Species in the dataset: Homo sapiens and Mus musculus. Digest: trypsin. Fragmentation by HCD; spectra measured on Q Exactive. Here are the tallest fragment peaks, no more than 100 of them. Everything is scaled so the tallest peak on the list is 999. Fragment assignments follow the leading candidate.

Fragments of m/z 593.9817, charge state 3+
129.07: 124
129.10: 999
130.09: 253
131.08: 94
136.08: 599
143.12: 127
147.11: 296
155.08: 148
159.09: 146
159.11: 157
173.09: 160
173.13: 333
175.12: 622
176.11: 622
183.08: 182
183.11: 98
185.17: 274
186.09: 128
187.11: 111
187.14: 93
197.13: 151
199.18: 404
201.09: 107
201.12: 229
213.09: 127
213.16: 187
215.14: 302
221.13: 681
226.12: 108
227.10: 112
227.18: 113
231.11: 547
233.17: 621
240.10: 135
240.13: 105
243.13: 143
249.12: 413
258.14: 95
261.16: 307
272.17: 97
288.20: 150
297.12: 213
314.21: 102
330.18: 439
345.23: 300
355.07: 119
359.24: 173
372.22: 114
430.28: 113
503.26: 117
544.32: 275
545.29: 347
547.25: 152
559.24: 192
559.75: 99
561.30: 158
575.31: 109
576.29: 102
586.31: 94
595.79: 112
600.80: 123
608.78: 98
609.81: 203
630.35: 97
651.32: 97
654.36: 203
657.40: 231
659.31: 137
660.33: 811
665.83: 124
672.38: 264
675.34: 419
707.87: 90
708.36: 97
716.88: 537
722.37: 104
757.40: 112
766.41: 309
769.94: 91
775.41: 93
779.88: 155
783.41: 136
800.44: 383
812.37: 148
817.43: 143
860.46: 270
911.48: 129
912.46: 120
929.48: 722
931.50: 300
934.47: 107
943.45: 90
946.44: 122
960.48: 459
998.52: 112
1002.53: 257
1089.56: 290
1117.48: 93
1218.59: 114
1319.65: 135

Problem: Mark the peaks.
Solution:
- 175.12: y1 +R
- 345.23: y3 +AV
- 561.30: y5 +TD
- 675.34: y6 +N
- 860.46: y7 +K[Carbamidomethyl]
- 931.50: y8 +A
- 1002.53: y9 +A
- 1089.56: y10 +S
- 545.29: y10++
- 609.81: y11++ +E
- 1319.65: y12 +T
- 660.33: y12++
- 716.88: y13++ +L
- 766.41: y14++ +V
- 249.12: b2 +FT
- 600.80: y11-H2O++
- 651.32: y12-H2O++
- 707.87: y13-H2O++
- 708.36: y13-NH3++
- 757.40: y14-H2O++
- 231.11: b2-H2O
- 330.18: b3-H2O
- 221.13: a2
- 314.21: internal TVL

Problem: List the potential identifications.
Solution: FTVLTESAAK[Carbamidomethyl]NTDAVR (prob. 90%)

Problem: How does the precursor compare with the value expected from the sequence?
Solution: Calc. m/z 593.9794, error +3.9 ppm.